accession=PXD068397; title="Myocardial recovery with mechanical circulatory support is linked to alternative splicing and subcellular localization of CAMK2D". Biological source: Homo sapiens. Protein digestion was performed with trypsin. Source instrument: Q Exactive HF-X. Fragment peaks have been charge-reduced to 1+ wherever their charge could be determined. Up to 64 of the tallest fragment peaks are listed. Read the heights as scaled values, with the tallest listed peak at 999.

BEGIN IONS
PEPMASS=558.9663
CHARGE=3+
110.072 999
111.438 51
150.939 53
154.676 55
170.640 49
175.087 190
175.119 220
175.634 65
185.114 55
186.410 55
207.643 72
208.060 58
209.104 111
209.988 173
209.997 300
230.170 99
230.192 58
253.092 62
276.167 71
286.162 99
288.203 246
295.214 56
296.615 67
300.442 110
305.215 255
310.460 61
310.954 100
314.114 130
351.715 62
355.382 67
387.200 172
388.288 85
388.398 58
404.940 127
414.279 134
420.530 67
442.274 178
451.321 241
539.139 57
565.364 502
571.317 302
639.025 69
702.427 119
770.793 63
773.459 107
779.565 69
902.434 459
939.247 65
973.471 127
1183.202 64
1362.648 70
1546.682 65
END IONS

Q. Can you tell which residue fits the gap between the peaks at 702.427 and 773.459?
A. Observed difference: 71.032. Matching residue: alanine (A). Residue mass: 71.037.

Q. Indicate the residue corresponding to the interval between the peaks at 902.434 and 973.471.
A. Observed 71.037, residue mass 71.037, matched to alanine (A).

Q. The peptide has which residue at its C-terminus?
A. K (lysine).

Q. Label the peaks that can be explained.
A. [(451.32, "y1"), (565.36, "y2"), (702.43, "y3"), (351.72, "y3^2"), (773.46, "y4"), (442.27, "b1"), (571.32, "b2"), (286.16, "b2^2"), (387.20, "b3^2"), (902.43, "b4"), (973.47, "b5"), (414.28, "a1"), (209.10, "int. AH"), (110.07, "immonium H"), (305.22, "tag ion")]

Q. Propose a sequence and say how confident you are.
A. [TMTpro]-HEW[Oxidation]EAHNK[TMTpro], probability 90%

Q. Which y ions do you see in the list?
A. y1, y2, y3 and y4.

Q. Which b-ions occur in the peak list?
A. b1, b2, b3, b4 and b5.

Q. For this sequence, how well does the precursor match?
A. That is an error of 0.0 ppm, since the calculated m/z is 558.9663.

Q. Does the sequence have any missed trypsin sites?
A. No, none.